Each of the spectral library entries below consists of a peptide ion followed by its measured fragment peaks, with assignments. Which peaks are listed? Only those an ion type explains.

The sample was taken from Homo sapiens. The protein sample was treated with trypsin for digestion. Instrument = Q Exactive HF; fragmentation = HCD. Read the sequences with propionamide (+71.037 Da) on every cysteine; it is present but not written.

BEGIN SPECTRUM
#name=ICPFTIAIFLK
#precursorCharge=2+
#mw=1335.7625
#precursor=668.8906
Peak m/z   intensity  ion
--------------------------------
120.08     0.19       immonium F
129.10     0.11       y1-H2O
130.09     0.05       y1-NH3
147.11     0.11       y1
217.13     0.17       int PF-CO
245.13     0.12       int PF
260.14     0.80       a2
260.20     0.07       y2
288.14     0.53       b2
328.16     0.11       int PFT-H2O
332.20     0.04       int AIF
346.17     0.13       int PFT
407.27     0.15       y3
445.28     0.04       int IAIF
459.26     0.08       int PFTI
516.32     0.05       y9-H2O++
520.35     0.10       y4
525.32     0.16       y9++
530.30     0.28       int PFTIA
591.39     0.16       y5
612.35     0.10       y10++
643.38     0.18       int PFTIAI
704.48     0.10       y6
805.52     0.27       y7
952.59     0.17       y8
1049.64    1.00       y9
END SPECTRUM
Conf.: secure, 99%

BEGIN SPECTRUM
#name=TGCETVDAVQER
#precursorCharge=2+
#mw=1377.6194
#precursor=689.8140
Peak m/z   intensity  ion
--------------------------------
101.07     0.24       immonium Q
159.08     0.13       b2
175.12     0.92       y1
330.17     0.16       int ETV
333.12     0.26       b3
432.22     0.24       y3
531.29     0.18       y4
602.32     0.45       y5
680.82     0.20       precursor-H2O++
681.31     0.17       precursor-NH3++
717.35     1.00       y6
816.42     0.63       y7
917.47     1.00       y8
1028.50    0.14       y9-H2O
1046.51    0.62       y9
END SPECTRUM
Conf.: secure, 99%